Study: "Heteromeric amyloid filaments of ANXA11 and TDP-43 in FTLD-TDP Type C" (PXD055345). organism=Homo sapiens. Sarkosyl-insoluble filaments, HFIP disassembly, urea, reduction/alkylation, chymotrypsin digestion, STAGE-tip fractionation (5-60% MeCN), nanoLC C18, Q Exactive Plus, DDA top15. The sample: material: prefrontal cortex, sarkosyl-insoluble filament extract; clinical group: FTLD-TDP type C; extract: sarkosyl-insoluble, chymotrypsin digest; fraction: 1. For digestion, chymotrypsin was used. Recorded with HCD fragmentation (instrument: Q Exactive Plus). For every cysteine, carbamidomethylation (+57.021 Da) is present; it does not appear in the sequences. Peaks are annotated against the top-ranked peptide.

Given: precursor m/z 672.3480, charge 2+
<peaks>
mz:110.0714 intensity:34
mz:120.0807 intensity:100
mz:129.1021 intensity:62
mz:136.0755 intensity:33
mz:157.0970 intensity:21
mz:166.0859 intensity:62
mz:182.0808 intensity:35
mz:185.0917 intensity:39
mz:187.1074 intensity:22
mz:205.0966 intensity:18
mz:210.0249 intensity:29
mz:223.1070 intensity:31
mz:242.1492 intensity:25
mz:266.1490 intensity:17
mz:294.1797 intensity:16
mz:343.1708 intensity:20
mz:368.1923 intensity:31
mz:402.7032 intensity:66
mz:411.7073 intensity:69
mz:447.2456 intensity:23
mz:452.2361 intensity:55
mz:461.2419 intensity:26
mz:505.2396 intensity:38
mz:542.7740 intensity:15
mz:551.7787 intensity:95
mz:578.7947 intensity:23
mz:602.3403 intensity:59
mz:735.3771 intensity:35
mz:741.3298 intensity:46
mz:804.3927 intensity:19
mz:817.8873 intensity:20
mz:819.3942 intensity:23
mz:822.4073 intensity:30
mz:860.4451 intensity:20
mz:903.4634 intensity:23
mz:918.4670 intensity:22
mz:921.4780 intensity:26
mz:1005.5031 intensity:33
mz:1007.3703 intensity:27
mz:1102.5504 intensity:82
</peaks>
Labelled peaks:
  551.7787 y10^2+
  1102.5504 y10
  505.2396 y4
  182.0808 y1
  110.0714 immonium H
  136.0755 immonium Y
  1005.5031 y9
  242.1492 b3
  819.3942 y7
  918.4670 y8
  542.7740 y10-H2O^2+
Matches:
* AGIPSVNSLHSVY - very high
PTMs: none; Precursor mass error: -5.0 ppm; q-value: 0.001; Taxon: Homo sapiens